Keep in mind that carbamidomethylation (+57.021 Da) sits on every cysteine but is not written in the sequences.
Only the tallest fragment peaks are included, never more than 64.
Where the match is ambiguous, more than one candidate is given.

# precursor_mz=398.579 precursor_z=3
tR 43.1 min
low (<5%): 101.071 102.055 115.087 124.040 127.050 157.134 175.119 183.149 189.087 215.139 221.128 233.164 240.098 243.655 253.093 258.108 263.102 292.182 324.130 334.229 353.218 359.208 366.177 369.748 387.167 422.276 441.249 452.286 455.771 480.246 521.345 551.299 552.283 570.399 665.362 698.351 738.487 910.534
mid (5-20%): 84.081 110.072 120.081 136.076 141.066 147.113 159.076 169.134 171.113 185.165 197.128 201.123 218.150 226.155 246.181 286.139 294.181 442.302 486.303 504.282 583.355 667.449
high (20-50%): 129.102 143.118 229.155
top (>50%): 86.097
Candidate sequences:
* GLIGDAPKPVVK: 99%
Molecular formula: C55H96N14O15; Theoretical neutral mass: 1192.7180 Da; Share of listed intensity explained: 65%; Source protein: D-2-hydroxyglutarate--pyruvate transhydrogenase DLD3 (DLD3, P39976); Protein positions: 396-407; Specificity: one end was not made by the enzyme; Order taken from the database: G1-L2, G4-D5, P9-V10
Labelled peaks:
84.081  immonium K-NH3
86.097  immonium L/I
129.102  y1-H2O
143.118  a2
147.113  y1
169.134  int PV-CO
171.113  b2
197.128  int PV
226.155  int PK
229.155  y2-NH3
246.181  y2
286.139  int IGD
334.229  y6^2
369.748  y7^2
422.276  int PKPV
442.302  y4
455.771  y9^2
521.345  int PKPVV
570.399  y5
667.449  y6
738.487  y7
910.534  y9

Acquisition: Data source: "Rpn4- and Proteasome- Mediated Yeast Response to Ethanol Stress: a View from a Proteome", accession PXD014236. Material from Saccharomyces cerevisiae was analysed. Baker's yeast strains (wild type, RPN4 deletion, and reduced-proteasome PRE1 promoter mutant) were exposed briefly to ethanol. The proteomes were compared to see how the ubiquitin-proteasome system and Rpn4 shape the ethanol stress response. The sample: medium: YPD. The digestion used trypsin. Data were collected on Q Exactive HF.